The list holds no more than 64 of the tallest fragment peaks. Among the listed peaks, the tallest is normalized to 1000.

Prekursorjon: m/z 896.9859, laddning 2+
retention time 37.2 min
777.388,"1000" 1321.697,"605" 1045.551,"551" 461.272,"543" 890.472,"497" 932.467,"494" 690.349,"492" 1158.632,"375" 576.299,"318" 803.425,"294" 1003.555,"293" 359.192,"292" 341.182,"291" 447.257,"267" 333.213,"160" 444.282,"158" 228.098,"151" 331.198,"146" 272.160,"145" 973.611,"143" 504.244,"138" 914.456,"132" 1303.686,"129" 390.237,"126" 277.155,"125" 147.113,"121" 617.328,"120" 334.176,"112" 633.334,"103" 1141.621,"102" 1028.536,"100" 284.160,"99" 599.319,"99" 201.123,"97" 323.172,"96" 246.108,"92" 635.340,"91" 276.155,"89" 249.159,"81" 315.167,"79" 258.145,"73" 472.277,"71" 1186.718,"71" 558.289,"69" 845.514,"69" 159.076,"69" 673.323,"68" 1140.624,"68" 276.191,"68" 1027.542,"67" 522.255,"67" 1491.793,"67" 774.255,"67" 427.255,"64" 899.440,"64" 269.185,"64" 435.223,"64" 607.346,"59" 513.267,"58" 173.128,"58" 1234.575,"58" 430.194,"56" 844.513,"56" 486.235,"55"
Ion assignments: 147.113 y1 | 159.076 int TG | 173.128 a2 | 201.123 b2 | 228.098 int STG-H2O | 246.108 int STG | 249.159 int IY-CO | 258.145 y2-H2O | 272.160 int TGI | 276.155 y2 | 277.155 int IY | 284.160 b3-H2O | 315.167 int GKE | 331.198 a4 | 334.176 int GIY | 341.182 b4-H2O | 359.192 b4 | 390.237 int IYL | 430.194 int N(deam)GKE | 435.223 int TGIY | 444.282 a5 | 447.257 int GIYL | 461.272 y4 | 472.277 b5 | 558.289 y5-H2O | 576.299 y5 | 607.346 a6 | 617.328 b6-H2O | 635.340 b6 | 803.425 y7 | 914.456 y8-H2O | 932.467 y8 | 1027.542 y9-H2O | 1045.551 y9 | 1140.624 y10-H2O | 1158.632 y10 | 1303.686 y11-H2O | 1321.697 y11 | 1491.793 y13
Rank 1: LSTGIYLIELNN(deam)GKEK (0.99)
Precursor error: -2.6 ppm | Matched intensity: 63% | From protein: Peptidase family M4, thermolysin (Fjoh_0886, A5FLJ5) | Protein's organism: Flavobacterium johnsoniae | Measured neutral mass: 1791.957 Da | Stretches of unproven order: L1-S2, L10-N11, G13-K14

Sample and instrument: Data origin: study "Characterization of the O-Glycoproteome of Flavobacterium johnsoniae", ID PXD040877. Organism of origin: Flavobacterium johnsoniae UW101. Sample details: strain: UW101; extract: SDS-PAGE gel bands, trypsin digest. Proteolysis: trypsin. What were the spectra measured on? Orbitrap Fusion Lumos.